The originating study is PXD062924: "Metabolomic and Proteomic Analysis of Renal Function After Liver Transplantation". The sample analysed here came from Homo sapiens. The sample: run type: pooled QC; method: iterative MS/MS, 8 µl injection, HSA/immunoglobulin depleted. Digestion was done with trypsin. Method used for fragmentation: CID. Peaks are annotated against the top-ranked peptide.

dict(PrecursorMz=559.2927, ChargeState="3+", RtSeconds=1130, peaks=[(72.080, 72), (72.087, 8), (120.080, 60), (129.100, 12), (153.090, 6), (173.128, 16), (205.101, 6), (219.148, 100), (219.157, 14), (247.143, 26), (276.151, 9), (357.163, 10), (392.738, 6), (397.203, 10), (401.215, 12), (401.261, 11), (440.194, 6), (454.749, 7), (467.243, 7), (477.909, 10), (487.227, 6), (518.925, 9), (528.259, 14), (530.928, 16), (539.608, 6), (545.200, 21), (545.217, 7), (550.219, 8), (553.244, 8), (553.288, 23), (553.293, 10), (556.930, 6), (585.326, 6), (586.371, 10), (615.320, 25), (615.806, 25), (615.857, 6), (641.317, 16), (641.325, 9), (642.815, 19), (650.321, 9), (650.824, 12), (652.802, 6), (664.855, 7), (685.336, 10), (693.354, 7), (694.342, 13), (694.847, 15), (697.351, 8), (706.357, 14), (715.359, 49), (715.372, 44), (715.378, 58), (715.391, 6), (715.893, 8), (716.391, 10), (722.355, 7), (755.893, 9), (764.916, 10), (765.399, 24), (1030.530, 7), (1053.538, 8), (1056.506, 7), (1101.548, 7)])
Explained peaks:
- y3 +VE(+21.98)K, 397.203
- y9, 1030.530
- y10 +A, 1101.548
- y11^2+ +Q, 615.320
- y12^2+ +V, 664.855
- y13^2+ +T, 715.372
- y14^2+ +V, 764.916
- b2 +FV, 247.143
- y13-18^2+, 706.357
- y14-18^2+, 755.893
- a2, 219.148
- parent-18^3+, 553.288
- V immonium, 72.080
- F immonium, 120.080
Putative IDs:
* FVTVQATFGTQVVEK, carrying a sodium ion in place of a proton (+21.982 Da) at an undetermined site (0.90)
Species: Homo sapiens